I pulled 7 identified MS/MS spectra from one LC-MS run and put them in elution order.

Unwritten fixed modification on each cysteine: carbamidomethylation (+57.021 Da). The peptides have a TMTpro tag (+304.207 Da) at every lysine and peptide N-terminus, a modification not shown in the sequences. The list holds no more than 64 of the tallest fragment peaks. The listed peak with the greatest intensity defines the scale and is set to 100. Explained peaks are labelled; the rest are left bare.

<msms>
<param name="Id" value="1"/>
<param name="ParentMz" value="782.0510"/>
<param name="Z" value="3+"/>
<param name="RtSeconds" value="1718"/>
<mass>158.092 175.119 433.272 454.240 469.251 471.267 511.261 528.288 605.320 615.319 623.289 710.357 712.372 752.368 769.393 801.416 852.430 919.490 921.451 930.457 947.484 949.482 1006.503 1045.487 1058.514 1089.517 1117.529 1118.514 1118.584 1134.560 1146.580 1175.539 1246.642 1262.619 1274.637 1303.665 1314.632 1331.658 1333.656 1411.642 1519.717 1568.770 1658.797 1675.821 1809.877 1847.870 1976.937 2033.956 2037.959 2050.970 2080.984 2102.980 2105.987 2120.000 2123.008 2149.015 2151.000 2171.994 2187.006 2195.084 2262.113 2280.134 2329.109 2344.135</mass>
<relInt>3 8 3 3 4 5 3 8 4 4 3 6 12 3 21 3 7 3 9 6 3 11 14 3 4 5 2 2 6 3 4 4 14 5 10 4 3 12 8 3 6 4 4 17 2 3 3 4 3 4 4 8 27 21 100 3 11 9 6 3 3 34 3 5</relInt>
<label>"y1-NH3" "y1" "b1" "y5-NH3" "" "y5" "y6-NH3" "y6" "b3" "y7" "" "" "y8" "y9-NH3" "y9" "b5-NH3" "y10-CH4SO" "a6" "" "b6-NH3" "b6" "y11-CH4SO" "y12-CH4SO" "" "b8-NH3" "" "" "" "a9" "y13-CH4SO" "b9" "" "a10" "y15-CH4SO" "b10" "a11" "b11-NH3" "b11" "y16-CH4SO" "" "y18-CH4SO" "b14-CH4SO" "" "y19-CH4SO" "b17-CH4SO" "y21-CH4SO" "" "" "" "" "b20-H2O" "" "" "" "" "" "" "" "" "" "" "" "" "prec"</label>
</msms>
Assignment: QGDRGEAGAQGPM(ox)GPSGPAGAR
Posterior probability: 0.99

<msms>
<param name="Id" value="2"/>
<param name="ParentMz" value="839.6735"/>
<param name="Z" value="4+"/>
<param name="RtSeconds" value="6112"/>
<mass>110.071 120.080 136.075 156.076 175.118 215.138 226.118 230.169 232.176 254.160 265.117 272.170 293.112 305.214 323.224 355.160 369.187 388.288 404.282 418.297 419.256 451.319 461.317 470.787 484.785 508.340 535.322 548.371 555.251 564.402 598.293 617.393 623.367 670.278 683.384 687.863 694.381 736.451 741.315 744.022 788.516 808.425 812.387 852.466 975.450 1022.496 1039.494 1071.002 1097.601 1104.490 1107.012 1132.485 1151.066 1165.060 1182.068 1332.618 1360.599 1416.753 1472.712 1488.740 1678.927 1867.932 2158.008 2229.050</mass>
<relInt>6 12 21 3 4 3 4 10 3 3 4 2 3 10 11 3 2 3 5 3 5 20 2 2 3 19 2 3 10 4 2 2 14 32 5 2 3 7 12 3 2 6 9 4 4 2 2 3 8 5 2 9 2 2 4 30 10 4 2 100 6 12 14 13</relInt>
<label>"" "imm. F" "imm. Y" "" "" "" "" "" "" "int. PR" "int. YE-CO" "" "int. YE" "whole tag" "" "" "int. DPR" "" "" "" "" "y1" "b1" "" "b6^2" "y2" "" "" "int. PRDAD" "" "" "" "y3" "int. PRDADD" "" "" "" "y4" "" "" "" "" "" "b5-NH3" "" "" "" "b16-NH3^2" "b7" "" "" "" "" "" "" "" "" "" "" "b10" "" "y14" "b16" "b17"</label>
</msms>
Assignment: RGFGFVEFEDPRDADDAVYELDGK
Posterior probability: 0.90

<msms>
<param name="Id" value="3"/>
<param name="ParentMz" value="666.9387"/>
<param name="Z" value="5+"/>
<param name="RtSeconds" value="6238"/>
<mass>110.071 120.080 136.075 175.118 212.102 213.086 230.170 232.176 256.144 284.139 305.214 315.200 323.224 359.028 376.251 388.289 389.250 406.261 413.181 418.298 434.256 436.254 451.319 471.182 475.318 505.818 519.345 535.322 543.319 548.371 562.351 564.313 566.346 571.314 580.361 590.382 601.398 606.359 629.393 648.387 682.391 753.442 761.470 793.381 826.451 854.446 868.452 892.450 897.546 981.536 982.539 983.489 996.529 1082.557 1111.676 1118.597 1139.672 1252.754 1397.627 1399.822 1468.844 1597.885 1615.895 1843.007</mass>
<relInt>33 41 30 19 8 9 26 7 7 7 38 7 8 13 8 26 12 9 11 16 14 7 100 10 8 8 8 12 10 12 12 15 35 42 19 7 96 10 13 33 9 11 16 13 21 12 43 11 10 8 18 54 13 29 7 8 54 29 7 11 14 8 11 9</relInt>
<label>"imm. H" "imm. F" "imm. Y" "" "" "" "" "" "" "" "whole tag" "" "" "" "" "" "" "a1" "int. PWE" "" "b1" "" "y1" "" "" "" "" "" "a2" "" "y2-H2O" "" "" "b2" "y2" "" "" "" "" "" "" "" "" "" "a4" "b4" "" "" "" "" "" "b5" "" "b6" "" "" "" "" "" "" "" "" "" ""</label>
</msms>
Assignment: EHPWEVMPDLYFYRDPEEIEK
Posterior probability: 0.90

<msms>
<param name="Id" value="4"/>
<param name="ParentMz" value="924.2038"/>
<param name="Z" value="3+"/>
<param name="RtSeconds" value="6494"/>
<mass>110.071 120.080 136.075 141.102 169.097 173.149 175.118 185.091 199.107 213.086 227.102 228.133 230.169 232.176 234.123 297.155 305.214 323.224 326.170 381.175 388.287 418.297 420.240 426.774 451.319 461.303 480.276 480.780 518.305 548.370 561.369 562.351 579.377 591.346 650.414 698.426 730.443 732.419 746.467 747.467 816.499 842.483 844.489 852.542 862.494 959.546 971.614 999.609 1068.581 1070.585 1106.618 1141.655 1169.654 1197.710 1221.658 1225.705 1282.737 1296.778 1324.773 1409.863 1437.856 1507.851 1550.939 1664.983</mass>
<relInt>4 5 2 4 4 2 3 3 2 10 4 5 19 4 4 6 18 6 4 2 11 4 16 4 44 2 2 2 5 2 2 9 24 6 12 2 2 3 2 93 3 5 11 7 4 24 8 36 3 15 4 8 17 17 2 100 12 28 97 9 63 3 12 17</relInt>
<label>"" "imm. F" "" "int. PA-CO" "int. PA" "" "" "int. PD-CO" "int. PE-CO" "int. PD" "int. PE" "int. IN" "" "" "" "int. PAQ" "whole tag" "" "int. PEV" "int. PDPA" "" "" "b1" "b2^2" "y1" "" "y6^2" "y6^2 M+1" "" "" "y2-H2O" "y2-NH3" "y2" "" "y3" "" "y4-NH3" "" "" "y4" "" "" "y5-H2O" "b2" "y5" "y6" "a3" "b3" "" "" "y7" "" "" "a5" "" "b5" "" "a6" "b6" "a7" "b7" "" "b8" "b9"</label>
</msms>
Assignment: DKFPEVIINFPDPAQK
Posterior probability: 0.99

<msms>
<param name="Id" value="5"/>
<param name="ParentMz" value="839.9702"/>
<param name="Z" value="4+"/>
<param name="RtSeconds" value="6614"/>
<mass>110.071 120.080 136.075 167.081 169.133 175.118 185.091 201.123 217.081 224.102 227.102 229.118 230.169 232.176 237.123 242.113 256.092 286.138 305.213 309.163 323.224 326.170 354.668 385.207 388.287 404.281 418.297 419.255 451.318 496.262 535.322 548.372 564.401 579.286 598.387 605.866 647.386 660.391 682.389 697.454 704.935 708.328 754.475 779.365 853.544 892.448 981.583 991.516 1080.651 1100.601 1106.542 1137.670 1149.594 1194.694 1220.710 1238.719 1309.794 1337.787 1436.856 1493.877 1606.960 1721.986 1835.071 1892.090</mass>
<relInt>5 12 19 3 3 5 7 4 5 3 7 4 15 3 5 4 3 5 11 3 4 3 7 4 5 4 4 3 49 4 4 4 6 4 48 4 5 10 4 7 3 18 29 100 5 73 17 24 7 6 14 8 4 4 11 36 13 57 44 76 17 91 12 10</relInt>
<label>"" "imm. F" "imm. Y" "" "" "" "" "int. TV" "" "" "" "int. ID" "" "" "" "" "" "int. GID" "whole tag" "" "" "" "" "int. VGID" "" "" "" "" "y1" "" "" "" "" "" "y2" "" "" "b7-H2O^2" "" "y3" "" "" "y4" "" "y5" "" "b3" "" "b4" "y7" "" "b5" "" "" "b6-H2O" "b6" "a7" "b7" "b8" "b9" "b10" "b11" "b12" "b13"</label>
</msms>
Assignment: KEDVGTVVGIDLGTTYSCVGVFK
Posterior probability: 0.99

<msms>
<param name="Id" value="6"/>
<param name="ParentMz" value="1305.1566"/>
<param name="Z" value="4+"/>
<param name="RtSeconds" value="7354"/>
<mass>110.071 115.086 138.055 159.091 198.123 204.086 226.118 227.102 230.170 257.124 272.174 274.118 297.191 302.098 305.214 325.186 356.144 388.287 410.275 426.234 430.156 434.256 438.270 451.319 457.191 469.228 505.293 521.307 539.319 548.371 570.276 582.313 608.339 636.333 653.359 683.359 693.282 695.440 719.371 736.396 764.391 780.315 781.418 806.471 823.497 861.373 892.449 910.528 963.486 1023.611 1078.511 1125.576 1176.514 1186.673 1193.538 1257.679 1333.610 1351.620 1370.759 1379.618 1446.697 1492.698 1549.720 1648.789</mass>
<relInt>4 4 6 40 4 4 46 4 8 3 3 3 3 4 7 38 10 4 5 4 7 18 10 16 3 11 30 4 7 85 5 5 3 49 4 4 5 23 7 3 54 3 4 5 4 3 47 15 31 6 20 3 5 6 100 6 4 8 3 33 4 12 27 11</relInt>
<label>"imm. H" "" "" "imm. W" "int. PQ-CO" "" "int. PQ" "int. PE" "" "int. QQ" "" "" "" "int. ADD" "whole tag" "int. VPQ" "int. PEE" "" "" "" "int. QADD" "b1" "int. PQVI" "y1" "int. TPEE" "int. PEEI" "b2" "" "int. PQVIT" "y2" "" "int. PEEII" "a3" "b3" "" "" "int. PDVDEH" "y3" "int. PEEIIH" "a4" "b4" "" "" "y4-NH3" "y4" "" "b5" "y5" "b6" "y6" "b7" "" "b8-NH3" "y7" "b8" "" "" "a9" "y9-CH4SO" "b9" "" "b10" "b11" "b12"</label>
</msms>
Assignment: EAMQQADDWLGVPQVITPEEIIHPDVDEHSVM(ox)TYLSQFPK
Posterior probability: 0.90

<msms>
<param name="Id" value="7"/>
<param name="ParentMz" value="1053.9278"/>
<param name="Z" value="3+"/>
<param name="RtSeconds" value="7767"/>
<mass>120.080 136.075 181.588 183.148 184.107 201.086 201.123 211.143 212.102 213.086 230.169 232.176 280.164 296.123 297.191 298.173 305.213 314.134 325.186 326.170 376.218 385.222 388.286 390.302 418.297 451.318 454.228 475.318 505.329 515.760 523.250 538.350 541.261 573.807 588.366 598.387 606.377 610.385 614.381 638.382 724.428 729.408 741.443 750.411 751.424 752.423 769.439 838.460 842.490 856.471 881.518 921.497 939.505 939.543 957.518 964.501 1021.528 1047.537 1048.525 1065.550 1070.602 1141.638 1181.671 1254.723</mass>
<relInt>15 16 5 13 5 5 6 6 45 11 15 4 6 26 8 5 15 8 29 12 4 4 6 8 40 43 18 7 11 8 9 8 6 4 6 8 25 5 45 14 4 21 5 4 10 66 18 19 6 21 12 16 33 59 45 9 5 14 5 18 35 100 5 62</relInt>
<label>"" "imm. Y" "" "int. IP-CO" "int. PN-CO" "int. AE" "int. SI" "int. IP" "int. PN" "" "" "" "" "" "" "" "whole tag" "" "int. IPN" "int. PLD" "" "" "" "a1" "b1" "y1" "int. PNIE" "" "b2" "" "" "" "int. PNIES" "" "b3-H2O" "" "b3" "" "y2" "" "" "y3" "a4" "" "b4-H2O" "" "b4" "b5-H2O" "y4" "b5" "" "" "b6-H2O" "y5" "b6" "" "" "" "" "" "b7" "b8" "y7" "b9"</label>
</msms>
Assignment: ISTYSTIAIPNIESIAELPLDYK
Posterior probability: 0.99

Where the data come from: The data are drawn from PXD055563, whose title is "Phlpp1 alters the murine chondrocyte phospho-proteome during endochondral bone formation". The sample analysed here came from Mus musculus. The sample: material: chondrocytes; extract: total protein (unenriched); fraction: 11. Peptides were generated by digestion with trypsin. The peptides were measured on Orbitrap Fusion Lumos.